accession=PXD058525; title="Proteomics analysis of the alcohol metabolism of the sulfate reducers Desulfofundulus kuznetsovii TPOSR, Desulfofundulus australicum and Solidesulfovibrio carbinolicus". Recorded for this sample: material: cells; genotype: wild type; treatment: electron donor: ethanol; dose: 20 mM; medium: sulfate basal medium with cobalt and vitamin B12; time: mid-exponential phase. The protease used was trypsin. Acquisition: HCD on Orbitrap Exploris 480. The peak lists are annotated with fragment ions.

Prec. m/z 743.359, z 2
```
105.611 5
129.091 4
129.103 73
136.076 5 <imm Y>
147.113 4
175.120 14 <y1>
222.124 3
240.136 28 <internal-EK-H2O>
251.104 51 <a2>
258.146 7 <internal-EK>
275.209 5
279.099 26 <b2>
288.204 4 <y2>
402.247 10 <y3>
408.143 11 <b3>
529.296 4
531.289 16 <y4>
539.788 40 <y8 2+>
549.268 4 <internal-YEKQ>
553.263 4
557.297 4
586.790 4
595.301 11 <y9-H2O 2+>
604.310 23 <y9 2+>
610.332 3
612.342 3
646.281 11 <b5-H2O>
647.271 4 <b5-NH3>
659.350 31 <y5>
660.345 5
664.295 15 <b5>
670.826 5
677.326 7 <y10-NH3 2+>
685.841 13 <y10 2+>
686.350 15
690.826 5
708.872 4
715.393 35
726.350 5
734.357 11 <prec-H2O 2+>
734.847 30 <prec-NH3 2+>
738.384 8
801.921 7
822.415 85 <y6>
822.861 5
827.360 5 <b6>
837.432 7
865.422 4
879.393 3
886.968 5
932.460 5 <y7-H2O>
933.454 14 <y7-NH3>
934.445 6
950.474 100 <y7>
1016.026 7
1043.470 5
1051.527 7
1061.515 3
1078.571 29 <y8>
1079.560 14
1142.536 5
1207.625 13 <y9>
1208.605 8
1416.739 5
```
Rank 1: DYEKQYQENLR, probability 99%
Formula: C64H96N18O23 | Calculated monoisotopic mass: 1484.6896 Da | Matched intensity: 68% | Bonds covered: 10 of 10 | Observed mass: 1484.703 Da